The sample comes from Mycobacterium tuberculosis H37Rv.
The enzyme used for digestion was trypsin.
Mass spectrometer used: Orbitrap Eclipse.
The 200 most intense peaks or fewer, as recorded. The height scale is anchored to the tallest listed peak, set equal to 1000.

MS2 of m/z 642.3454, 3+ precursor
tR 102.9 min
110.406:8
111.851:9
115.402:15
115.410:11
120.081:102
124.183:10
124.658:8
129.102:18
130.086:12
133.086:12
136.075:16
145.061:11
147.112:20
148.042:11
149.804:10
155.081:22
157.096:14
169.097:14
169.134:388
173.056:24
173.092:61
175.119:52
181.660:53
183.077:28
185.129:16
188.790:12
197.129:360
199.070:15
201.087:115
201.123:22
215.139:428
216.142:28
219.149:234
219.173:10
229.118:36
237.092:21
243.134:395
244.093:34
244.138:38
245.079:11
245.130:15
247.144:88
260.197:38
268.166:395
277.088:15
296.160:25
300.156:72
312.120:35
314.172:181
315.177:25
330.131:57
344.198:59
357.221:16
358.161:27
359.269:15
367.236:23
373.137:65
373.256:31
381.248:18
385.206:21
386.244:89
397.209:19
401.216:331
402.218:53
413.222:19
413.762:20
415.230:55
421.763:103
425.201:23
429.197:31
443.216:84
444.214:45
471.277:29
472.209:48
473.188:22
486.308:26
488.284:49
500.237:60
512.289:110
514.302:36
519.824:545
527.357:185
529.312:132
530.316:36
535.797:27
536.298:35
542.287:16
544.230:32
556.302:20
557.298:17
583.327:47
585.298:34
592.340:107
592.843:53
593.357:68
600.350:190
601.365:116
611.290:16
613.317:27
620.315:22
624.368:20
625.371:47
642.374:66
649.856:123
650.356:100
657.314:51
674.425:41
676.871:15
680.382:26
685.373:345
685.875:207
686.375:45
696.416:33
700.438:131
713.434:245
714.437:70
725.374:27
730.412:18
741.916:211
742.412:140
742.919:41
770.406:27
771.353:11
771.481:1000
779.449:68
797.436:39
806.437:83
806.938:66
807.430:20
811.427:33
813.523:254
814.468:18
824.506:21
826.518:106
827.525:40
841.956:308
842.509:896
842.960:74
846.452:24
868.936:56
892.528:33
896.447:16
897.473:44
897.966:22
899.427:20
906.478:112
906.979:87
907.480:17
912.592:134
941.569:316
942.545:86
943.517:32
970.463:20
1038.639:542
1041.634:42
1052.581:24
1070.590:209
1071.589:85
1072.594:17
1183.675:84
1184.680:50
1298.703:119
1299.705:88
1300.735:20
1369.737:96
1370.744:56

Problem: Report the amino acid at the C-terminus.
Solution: That is arginine (R).

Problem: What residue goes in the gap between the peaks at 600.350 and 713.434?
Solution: The step is 113.084; leucine or isoleucine (L/I) has residue mass 113.084 and matches it.

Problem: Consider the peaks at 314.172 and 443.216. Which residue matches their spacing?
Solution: They sit 129.044 apart, and that matches glutamate (E) (residue mass 129.043).

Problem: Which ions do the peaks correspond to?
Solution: 175.119: y1+ +R, 401.216: y3+ +PE, 529.312: y4+ +K, 600.350: y5+ +A, 713.434: y6+ +L, 357.221: y6++, 826.518: y7+ +I, 413.762: y7++, 471.277: y8++ +D, 1070.590: y9+ +E, 535.797: y9++, 1183.675: y10+ +L, 592.340: y10++, 1298.703: y11+ +D, 649.856: y11++, 1369.737: y12+ +A, 685.373: y12++, 741.916: y13++ +I, 806.437: y14++ +E, 841.956: y15++ +A, 906.478: y16++ +E, 243.134: b2+ +IE, 314.172: b3+ +A, 443.216: b4+ +E, 556.302: b5+ +I, 512.289: y4-NH3+, 583.327: y5-NH3+, 1052.581: y9-H2O+, 797.436: y14-H2O++, 897.473: y16-H2O++, 296.160: b3-H2O+, 425.201: b4-H2O+, 215.139: a2+, 300.156: int IAD, 312.120: int EAE-H2O, 330.131: int EAE, 358.161: int DLE, 429.197: int EIAD, 473.188: int DLED, 216.142: a2+ M+1, 244.138: b2+ M+1, 315.177: b3+ M+1, 402.218: y3+ M+1, 530.316: y4+ M+1, 536.298: y9++ M+1, 592.843: y10++ M+1, 650.356: y11++ M+1, 685.875: y12++ M+1, 686.375: y12++ M+2, 714.437: y6+ M+1, 742.412: y13++ M+1, 742.919: y13++ M+2, 806.938: y14++ M+1, 827.525: y7+ M+1, 906.979: y16++ M+1, 907.480: y16++ M+2, 1071.589: y9+ M+1, 1072.594: y9+ M+2, 1184.680: y10+ M+1, 1299.705: y11+ M+1, 1370.744: y12+ M+1

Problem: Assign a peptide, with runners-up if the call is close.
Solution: {"IEAEIADLEDILAKPER": "99%"}
Probable second peptide in the scan: VFPVAPFPAVIK (2+, m/z 642.89): 147.112: y1+, 247.144: b2+, 260.197: y2+, 344.198: b3+, 359.269: y3+, 514.302: b5+, 527.357: y5+, 674.425: y6+, 771.481: y7+, 1038.639: y10+